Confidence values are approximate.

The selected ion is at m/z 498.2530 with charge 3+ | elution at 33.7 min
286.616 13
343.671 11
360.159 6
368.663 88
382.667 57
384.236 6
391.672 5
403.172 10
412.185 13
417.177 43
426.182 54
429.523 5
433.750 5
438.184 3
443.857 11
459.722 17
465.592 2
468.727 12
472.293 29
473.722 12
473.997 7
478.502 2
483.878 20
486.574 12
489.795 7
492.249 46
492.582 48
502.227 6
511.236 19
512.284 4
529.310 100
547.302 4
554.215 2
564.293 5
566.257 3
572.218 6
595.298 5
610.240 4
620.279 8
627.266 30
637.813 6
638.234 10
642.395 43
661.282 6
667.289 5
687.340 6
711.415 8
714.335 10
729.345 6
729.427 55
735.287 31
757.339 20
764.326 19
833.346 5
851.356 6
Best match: unassigned
Precursor neutral mass: 1491.737 Da

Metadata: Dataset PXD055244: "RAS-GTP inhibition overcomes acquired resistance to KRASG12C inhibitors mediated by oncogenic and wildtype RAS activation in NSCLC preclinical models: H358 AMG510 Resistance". Sample species: Homo sapiens. The study examines how non-small cell lung cancer cells acquire resistance to the KRAS G12C inhibitor AMG510 (sotorasib). Parental and AMG510-resistant H358 cells, each untreated or treated with AMG510 in triplicate, were multiplexed with TMT. They were profiled for protein expression, global phosphorylation (IMAC) and tyrosine phosphorylation. Sample details: strain: NCI-H358; material: cells; mixed: parental and AMG510-resistant cells, untreated or AMG510-treated, 3 replicates each. Proteins were digested with trypsin. Mass spectrometer: Q Exactive.